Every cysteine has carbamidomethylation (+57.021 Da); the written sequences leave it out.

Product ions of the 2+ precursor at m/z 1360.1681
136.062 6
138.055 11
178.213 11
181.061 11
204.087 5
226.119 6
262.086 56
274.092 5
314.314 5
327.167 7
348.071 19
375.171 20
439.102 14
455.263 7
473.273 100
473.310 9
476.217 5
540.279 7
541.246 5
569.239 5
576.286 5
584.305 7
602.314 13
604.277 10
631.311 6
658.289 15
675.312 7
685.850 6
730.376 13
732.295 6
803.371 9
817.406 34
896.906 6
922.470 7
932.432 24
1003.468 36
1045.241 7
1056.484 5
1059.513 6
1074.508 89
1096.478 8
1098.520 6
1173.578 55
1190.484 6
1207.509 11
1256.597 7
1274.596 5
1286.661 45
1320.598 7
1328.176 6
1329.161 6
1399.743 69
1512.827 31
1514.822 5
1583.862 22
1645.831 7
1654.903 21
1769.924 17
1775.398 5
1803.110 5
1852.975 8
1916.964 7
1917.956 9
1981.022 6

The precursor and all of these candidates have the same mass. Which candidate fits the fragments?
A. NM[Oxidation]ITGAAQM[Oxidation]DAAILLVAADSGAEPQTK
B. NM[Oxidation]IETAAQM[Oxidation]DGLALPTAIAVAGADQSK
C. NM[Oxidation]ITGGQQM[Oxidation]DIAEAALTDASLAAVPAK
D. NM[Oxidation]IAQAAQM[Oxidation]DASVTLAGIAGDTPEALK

NM[Oxidation]ITGAAQM[Oxidation]DAAILLVAADSGAEPQTK, choice A. The b and y ions that match come to 24 for A, 2 for B, 3 for C and 2 for D.

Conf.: 99%
Peak identities:
226.12  internal PQ
262.09  b2
327.17  internal PQT
375.17  b3
455.26  y4-H2O
473.27  y4
476.22  b4
540.28  b6-CH4SO
576.29  a6
584.31  y5-H2O
602.31  y5
604.28  b6
658.29  b7-NH3
675.31  b7
730.38  y7
803.37  b8
817.41  y8
932.43  y9
1003.47  y10
1074.51  y11
1173.58  y12
1190.48  b12-NH3
1207.51  b12
1256.60  b13-CH4SO
1286.66  y13
1320.60  b13
1328.18  parent-CH4SO++
1399.74  y14
1512.83  y15
1583.86  y16
1645.83  b16
1654.90  y17
1769.92  y18
1852.98  y19-CH4SO
1916.96  y19
1917.96  y19 isotope
1981.02  y20-CH4SO